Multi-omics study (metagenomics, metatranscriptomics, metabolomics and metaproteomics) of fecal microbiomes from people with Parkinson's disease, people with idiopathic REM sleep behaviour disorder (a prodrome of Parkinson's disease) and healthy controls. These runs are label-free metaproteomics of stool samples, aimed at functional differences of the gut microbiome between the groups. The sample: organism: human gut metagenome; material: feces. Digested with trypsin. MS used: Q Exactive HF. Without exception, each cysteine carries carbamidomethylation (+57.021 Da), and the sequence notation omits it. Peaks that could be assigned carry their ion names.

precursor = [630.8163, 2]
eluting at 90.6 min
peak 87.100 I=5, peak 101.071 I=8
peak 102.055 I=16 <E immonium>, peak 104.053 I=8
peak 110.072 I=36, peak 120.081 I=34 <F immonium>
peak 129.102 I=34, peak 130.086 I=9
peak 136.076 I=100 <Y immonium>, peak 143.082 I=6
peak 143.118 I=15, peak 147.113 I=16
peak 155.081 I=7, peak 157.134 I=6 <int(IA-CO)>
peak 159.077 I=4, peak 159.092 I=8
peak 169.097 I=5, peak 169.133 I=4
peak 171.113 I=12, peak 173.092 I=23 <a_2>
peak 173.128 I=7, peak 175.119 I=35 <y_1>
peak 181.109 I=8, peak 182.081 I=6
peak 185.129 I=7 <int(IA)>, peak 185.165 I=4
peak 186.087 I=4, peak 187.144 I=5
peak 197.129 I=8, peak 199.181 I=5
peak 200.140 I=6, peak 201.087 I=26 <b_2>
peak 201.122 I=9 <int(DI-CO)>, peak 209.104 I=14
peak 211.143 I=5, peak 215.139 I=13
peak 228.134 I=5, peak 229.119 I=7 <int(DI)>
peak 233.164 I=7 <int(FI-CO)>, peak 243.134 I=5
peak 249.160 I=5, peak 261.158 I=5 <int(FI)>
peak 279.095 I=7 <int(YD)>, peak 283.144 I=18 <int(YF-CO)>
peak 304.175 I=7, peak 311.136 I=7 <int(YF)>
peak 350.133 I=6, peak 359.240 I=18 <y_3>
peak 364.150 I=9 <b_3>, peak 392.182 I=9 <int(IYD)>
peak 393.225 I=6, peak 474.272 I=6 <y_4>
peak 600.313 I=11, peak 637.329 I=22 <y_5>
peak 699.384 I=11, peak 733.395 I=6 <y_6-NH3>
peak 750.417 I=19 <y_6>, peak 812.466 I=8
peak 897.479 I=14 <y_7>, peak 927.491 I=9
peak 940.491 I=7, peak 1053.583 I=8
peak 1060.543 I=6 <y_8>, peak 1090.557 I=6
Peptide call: AEYFIYDIAR
Reliability: 0.99
Mods: none
Elemental formula: C60H85N13O17
Calculated mass: 1259.6186 Da
Mass error: -0.5 ppm
Bonds covered: 7 of 9
Observed mass: 1259.618 Da
Likely co-fragmented peptide: VAYDLVYYVR (2+), giving b_2 171.113, y_4 600.313, y_5 699.384, y_6 812.466, y_7 927.491, y_8 1090.557